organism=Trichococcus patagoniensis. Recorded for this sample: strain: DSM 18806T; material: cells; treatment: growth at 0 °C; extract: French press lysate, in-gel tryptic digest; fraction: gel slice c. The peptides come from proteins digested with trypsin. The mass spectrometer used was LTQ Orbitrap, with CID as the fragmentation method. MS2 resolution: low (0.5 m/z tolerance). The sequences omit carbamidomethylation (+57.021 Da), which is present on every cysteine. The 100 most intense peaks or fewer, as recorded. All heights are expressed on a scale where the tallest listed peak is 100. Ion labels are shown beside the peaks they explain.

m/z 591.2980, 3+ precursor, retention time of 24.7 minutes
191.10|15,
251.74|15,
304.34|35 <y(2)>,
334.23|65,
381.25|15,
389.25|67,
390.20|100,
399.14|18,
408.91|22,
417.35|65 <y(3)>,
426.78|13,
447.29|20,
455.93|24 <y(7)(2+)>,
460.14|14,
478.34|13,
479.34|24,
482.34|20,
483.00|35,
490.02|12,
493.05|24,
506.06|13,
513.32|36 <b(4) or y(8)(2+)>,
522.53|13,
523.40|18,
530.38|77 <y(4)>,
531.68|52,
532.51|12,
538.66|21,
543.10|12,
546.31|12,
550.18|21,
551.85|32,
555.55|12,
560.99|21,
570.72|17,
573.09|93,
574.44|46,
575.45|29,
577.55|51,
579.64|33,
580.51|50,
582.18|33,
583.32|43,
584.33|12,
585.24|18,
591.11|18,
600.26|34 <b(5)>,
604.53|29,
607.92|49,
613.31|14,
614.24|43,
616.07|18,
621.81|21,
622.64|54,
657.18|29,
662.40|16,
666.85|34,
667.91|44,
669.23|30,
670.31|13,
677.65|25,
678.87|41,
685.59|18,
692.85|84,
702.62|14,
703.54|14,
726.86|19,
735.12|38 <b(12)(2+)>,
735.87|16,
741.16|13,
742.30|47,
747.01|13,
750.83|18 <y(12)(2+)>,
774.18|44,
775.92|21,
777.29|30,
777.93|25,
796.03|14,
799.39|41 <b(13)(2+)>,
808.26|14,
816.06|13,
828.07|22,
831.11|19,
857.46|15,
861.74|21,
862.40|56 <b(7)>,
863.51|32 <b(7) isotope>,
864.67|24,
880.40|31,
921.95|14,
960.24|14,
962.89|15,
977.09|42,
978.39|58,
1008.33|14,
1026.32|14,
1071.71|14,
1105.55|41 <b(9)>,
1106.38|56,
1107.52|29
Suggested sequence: RDLQSFDDQHLIER
Confidence in the match: 0.99
Molecular formula: C75H118N24O26
Bond coverage: 8 of 13
Protein match: DeoR family transcriptional regulator (C8U37_11530, A0A2T5IGK1)
Protein positions: 43-56
Organism: Trichococcus patagoniensis
Neutral mass: 1770.872 Da
Order taken from the database: R1-D2, L3-S5, F6-D7, D8-Q9